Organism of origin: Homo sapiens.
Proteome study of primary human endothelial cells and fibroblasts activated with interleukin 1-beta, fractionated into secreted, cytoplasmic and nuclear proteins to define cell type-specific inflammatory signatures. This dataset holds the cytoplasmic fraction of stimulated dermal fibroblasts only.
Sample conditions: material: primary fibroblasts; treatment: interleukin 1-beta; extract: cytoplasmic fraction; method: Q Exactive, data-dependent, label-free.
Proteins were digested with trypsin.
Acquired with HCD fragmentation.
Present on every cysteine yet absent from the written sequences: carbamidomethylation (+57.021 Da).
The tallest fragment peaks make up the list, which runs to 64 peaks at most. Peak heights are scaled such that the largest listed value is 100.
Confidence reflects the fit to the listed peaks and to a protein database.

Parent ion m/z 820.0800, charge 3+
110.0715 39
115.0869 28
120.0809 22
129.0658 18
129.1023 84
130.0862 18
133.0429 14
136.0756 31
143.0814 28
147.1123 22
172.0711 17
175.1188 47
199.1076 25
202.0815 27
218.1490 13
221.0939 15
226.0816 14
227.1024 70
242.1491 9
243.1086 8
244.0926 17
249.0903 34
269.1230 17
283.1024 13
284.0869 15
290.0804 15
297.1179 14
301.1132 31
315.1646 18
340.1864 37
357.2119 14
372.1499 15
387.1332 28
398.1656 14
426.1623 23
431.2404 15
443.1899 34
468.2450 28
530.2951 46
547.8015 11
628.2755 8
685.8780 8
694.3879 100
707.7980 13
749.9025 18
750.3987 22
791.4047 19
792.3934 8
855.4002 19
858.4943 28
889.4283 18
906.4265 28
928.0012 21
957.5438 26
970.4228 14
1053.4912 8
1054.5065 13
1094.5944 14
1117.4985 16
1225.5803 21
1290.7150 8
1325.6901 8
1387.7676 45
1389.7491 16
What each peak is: 147.1123 y1 +K, 218.1490 y2 +A, 530.2951 y5 +PSQ, 957.5438 y9, 1094.5944 y10 +H, 547.8015 y10²⁺, 1290.7150 y12 +PV, 1387.7676 y13 +P, 694.3879 y13²⁺, 928.0012 y17²⁺, 143.0814 b2 +AA, 443.1899 b5 +GNE, 129.1023 y1-H2O, 130.0862 y1-NH3, 685.8780 y13-NH3²⁺, 749.9025 y14-NH3²⁺, 297.1179 b4-NH3, 426.1623 b5-NH3, 115.0869 a2, 243.1086 int(AGN), 283.1024 int(GNE-H2O), 301.1132 int(GNE), 340.1864 int(PEL), 372.1499 int(AGNE), 387.1332 int(ECP), 431.2404 int(PPVH), 468.2450 int(PELQ), 110.0715 imm. H, 133.0429 imm. C(cam), 750.3987 y14-NH3²⁺+i
What it could be:
- AAGNECPELQPPVHGKIEPSQAK selected as M+1: 90%
PTMs: only the fixed ones; Calculated mass: 2456.2118 Da; Explained intensity: 55%; Protein: Mannan-binding lectin serine protease 1 (MASP1, P48740); Species: Homo sapiens; Neutral mass: 2457.218 Da (M+1 peak)